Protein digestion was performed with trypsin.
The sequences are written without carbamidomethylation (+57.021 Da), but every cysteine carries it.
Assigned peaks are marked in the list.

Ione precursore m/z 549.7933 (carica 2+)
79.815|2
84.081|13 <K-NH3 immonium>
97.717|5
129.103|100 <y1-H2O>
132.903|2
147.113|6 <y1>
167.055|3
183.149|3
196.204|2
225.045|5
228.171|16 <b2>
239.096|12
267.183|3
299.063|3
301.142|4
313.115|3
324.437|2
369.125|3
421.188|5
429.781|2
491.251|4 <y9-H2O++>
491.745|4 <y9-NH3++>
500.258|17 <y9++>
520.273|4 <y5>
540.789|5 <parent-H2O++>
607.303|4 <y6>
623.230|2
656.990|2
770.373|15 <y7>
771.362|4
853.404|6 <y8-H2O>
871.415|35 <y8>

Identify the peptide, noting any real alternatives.
VKTYSNSATK, 0.99

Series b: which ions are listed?
b2.